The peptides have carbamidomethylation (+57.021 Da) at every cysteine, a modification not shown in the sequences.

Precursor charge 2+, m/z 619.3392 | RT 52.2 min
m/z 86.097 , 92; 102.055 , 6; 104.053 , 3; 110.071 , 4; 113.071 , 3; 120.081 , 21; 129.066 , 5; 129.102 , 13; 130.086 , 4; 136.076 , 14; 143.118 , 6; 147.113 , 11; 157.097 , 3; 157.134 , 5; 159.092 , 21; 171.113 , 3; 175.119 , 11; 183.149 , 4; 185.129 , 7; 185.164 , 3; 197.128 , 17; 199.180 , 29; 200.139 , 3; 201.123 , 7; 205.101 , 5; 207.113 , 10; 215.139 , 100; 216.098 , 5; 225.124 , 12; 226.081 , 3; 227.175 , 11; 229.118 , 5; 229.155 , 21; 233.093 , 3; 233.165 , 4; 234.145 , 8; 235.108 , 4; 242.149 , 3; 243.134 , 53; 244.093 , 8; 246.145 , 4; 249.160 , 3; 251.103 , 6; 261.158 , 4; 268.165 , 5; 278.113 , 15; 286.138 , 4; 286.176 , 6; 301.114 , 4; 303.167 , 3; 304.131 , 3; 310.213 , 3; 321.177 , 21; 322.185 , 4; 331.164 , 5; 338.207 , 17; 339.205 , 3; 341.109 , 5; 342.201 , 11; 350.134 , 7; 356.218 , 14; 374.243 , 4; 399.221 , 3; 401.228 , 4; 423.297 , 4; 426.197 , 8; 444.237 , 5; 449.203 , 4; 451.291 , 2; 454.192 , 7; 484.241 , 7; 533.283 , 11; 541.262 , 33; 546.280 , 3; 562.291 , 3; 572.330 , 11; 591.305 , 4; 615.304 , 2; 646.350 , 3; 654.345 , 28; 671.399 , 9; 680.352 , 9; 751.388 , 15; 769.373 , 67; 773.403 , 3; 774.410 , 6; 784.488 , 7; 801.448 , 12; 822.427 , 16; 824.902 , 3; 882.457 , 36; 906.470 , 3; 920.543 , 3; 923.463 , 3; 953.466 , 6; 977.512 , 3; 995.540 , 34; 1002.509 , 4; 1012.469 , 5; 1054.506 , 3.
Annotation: y1 at 147.113, y2 at 234.145, y3 at 321.177, y4 at 484.241, y5 at 541.262, y6 at 654.345, y7 at 769.373, y8 at 882.457, y9 at 995.540, b2 at 243.134, b3 at 356.218, y1-18 at 129.102, y1-17 at 130.086, y3-18 at 303.167, b2-18 at 225.124, b3-18 at 338.207, b4-18 at 451.291, a1 at 102.055, a2 at 215.139, internal IG-28 at 143.118, internal IG at 171.113, internal IL-28 at 199.180, internal ID-28 at 201.123, internal IL at 227.175, internal ID at 229.118, internal YS-18 at 233.093, internal YS at 251.103, internal DIG at 286.138, internal LID at 342.201, internal IDIG at 399.221, internal DIGY at 449.203, imm L/I at 86.097, imm Y at 136.076
Best candidate: EILIDIGYSSK - near certain
PTMs: none
Calculated monoisotopic mass: 1236.6602 Da
Bonds covered: 9 of 10
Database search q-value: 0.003
Neutral mass: 1236.664 Da
Order taken from the database: E1-I2

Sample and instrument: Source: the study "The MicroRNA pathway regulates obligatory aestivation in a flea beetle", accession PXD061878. Organism of origin: Psylliodes chrysocephalus. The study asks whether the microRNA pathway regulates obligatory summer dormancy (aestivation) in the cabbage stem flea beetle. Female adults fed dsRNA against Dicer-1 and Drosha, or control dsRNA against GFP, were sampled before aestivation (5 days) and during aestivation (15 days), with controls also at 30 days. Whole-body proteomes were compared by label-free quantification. Recorded for this sample: material: whole body, adult females (pool of 4). The sample was digested using trypsin. Spectra were acquired by HCD fragmentation; the instrument was Q Exactive.